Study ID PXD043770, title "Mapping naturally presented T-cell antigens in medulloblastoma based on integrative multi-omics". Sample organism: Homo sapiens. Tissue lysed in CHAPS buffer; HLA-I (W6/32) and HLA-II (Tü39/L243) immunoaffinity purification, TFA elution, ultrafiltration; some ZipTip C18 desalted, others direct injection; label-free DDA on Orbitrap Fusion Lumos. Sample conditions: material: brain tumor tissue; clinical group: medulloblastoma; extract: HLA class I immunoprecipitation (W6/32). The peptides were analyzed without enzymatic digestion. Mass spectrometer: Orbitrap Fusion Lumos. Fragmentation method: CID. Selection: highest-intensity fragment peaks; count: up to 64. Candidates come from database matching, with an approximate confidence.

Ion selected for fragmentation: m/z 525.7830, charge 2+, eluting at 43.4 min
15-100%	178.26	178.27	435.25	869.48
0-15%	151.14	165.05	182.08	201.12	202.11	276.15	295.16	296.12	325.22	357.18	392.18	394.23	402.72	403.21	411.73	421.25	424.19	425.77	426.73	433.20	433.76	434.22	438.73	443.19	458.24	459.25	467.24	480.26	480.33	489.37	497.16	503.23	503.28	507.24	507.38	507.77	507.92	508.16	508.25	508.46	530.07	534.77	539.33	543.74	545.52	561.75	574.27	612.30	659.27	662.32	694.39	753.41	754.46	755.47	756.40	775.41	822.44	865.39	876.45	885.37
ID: DLQGSRVLY [99%]
Mods: none | Elemental formula: C46H75N13O15 | Theoretical neutral mass: 1049.5506 Da | Backbone bonds with an ion: 5 of 8 | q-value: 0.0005
Labelled peaks: 182.08 y(1); 295.16 y(2); 394.23 y(3); 694.39 y(6); 822.44 y(7); 411.73 y(7)^2; 357.18 b(3); 756.40 b(7); 869.48 b(8); 435.25 b(8)^2; 402.72 y(7)-18^2; 403.21 y(7)-17^2; 426.73 b(8)-17^2; 201.12 a(2)